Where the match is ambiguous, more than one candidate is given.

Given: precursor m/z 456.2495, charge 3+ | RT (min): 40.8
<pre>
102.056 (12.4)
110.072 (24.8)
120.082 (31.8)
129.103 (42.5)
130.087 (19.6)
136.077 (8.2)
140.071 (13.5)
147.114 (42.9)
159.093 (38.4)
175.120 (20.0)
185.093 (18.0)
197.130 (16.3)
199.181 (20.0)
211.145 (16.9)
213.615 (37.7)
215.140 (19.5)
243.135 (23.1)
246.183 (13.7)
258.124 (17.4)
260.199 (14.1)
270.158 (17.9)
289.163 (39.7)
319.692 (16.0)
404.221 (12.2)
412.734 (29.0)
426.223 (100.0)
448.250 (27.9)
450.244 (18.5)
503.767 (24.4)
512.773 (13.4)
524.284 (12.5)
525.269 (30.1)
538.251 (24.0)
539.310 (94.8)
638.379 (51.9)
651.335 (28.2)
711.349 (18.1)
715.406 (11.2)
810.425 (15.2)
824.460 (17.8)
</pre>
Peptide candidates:
#1 QTLEAWVIHGGR, 0.99
Modifications: none; Molecular formula: C61H95N19O17; Theoretical neutral mass: 1365.7153 Da; Matched intensity: 70%; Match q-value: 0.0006; Neutral mass: 1365.727 Da; Order taken from the database: Q1-L3
Ion assignments: 175.120: y1+, 289.163: y3+, 426.223: y4+, 213.615: y4++, 539.310: y5+, 270.158: y5++, 638.379: y6+, 319.692: y6++, 824.460: y7+, 412.734: y7++, 448.250: y8++, 512.773: y9++, 404.221: y7-NH3++, 503.767: y9-H2O++, 525.269: b5-H2O+, 711.349: b6-H2O+, 810.425: b7-H2O+, 450.244: prec-H2O+++, 197.130: TL-H2O internal, 215.140: TL internal, 243.135: LE internal, 258.124: AW internal, 102.056: imm. E, 110.072: imm. H, 159.093: imm. W

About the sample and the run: Conditions of this sample: run type: standard; material: synthetic tryptic peptide pool. Instrument and fragmentation method: Orbitrap Fusion ETD, HCD. Sample: chemically synthesised peptides.